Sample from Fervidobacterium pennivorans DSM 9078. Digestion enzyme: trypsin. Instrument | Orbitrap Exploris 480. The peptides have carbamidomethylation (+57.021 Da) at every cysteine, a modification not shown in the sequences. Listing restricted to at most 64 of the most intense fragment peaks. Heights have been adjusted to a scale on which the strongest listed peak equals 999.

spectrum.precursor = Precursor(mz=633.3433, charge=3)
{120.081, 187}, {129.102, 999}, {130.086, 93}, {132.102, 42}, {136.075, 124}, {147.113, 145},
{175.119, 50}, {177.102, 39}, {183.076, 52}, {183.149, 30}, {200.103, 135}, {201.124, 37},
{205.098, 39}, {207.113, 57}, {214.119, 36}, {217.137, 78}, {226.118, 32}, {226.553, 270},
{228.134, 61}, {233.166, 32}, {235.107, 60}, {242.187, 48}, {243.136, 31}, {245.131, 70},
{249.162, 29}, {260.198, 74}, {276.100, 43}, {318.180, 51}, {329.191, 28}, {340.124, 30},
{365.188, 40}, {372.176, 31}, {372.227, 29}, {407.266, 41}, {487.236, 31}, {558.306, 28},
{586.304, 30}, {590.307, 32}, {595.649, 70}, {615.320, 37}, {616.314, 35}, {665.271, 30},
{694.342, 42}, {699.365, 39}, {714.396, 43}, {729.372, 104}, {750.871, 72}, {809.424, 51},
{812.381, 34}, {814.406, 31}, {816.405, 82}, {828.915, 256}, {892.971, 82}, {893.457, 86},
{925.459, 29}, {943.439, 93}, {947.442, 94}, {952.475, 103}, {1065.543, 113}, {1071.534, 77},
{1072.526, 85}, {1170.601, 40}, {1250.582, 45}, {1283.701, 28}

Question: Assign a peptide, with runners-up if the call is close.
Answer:
#1 IKGVGCLVKEDYEFLK | secure, 99%

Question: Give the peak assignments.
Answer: F immonium (120.08), y_1-H2O (129.10), y_1-NH3 (130.09), Y immonium (136.08), y_1 (147.11), internal GVG (214.12), b_2 (242.19), y_2 (260.20), y_3 (407.27), y_15+++ (595.65), b_6 (615.32), y_5 (699.37), y_12++ (750.87), y_6 (814.41), y_14++ (828.92), y_15++ (892.97), y_7 (943.44), y_8 (1071.53), y_9 (1170.60), y_10 (1283.70)